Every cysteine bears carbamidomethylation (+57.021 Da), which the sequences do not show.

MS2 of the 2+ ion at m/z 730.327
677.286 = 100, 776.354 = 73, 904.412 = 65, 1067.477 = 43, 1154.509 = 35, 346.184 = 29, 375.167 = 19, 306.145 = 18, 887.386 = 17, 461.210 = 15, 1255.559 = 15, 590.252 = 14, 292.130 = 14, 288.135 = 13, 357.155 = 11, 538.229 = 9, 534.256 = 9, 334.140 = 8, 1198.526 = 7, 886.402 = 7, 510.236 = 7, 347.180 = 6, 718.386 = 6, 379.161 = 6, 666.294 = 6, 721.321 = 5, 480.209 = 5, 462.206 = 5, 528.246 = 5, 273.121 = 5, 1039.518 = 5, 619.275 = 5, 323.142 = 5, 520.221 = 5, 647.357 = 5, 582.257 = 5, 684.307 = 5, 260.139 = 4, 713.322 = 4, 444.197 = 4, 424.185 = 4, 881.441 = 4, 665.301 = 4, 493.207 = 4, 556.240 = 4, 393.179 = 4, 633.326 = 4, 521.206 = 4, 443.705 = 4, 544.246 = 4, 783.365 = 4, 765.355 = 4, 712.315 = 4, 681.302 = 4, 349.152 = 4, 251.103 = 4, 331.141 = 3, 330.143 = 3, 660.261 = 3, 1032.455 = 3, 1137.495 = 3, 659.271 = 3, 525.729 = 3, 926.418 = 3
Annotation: 346.184 is y3, 461.210 is y4, 590.252 is y5, 677.286 is y6, 776.354 is y7, 904.412 is y8, 1067.477 is y9, 1154.509 is y10, 1255.559 is y11, 306.145 is b3, 393.179 is b4, 556.240 is b5, 783.365 is b7, 659.271 is y6-H2O, 660.261 is y6-NH3, 330.143 is y6-H2O++, 886.402 is y8-H2O, 887.386 is y8-NH3, 443.705 is y8-H2O++, 444.197 is y8-NH3++, 525.729 is y9-NH3++, 619.275 is y11-H2O++, 288.135 is b3-H2O, 375.167 is b4-H2O, 538.229 is b5-H2O, 666.294 is b6-H2O, 765.355 is b7-H2O, 528.246 is a5, 721.321 is p-H2O++, 251.103 is int(SY), 292.130 is int(YQ), 379.161 is int(SYQ), 480.209 is int(TSYQ)
Proposed peptide: GFTSYQVSEDGNR, probability 0.99
Modifications: none
Calculated mass: 1458.6375 Da
Matched intensity: 78%
Backbone bonds with an ion: 9 of 12
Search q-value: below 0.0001
Order not shown by the fragments: G1-F2, G11-R13

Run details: The analysed material came from Myxococcus xanthus. Sample details: material: cells; treatment: biotin 100 µM and cephalexin 35 µg/ml; time: 4 h; medium: 1% CTT liquid medium; extract: streptavidin enrichment of biotinylated proteins, on-bead tryptic digest. The peptides come from proteins digested with trypsin. Acquisition details: instrument Orbitrap Exploris 480, fragmentation HCD.